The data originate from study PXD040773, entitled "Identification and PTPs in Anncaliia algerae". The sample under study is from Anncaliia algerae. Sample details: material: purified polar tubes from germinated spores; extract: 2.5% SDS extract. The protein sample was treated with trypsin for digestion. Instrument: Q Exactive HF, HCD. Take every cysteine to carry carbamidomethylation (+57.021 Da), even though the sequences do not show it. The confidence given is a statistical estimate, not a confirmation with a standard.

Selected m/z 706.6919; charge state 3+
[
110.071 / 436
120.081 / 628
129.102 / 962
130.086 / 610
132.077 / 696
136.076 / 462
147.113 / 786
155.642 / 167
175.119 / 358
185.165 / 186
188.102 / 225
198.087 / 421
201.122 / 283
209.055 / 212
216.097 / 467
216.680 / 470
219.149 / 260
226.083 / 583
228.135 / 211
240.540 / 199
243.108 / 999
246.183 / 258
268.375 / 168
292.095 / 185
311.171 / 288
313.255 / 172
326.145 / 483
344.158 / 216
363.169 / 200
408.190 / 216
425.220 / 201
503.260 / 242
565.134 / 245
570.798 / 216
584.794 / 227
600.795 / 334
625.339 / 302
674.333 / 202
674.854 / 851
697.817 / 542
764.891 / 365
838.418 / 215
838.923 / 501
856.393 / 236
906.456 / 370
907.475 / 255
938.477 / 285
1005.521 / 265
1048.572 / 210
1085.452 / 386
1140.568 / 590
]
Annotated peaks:
m/z 147.113: y1 +K
m/z 246.183: y2 +V
m/z 906.456: y8
m/z 1140.568: y10 +PH
m/z 570.798: y10²⁺
m/z 764.891: y14²⁺
m/z 838.418: y15²⁺ +F
m/z 938.477: y17²⁺ +TV
m/z 243.108: b2 +NQ
m/z 344.158: b3 +T
m/z 129.102: y1-H2O
m/z 130.086: y1-NH3
m/z 226.083: b2-NH3
m/z 326.145: b3-H2O
m/z 425.220: b4-H2O
m/z 201.122: int TV
m/z 110.071: imm. H
m/z 120.081: imm. F
m/z 136.076: imm. Y
Peptide matches:
#1 NQTVFSLTSPHHYTGTTVK (90%)
Calculated monoisotopic mass: 2117.0542 Da
Mass error: -0.1 ppm
Share of listed intensity explained: 47%
Bond coverage: 8 of 18
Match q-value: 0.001
Organism: Anncaliia algerae
Observed mass: 2117.054 Da
Order not shown by the fragments: N1-Q2, S6-S9, P10-H11, H12-T17